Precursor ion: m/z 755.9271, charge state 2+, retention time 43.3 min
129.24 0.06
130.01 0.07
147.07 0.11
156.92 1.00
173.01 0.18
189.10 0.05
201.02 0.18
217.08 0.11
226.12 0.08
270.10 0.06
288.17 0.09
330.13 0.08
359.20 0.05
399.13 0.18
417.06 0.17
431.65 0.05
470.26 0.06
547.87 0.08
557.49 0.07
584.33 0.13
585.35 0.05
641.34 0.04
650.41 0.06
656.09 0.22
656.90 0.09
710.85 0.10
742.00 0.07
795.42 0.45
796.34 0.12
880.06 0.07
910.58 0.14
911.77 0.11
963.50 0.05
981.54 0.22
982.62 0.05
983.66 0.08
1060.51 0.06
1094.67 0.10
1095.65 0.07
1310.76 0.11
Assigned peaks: y(1)+ +K 147.07, y(3)+ +VI 359.20, y(5)+ +PK 584.33, y(7)+ +PN 795.42, y(8)+ +D 910.58, y(9)+ +A 981.54, y(10)+ +L 1094.67, y(10)++ 547.87, y(12)+ +SE 1310.76, y(12)++ 656.09, b(2)+ +SL 201.02, b(3)+ +S 288.17, b(4)+ +E 417.06, y(1)-H2O+ 129.24, y(1)-NH3+ 130.01, y(4)-NH3+ 470.26, y(9)-H2O+ 963.50, b(3)-H2O+ 270.10, b(4)-H2O+ 399.13, a(2)+ 173.01, y(5)+ iso1 585.35, y(7)+ iso1 796.34, y(9)+ iso1 982.62, y(10)+ iso1 1095.65
Peptide call: SLSELADPNPKVIK
How sure: confident
Molecular formula: C67H115N17O22; Calculated monoisotopic mass: 1509.8403 Da; Mass error: -0.4 ppm; Explained intensity: 58%; Bonds covered: 9 of 13; From protein: PH and SEC7 domain-containing protein 1 (Psd, Q5DTT2); Protein's organism: Mus musculus; Residues whose order the peaks leave open: S1-L2, P8-N9, P10-K11, V12-I13

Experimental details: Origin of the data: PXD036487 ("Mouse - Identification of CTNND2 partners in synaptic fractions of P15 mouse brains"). The material is from Mus musculus. Protein cleavage by trypsin. MS instrument: Orbitrap Fusion | fragmentation: HCD. Fragment tolerance: 0.5 m/z.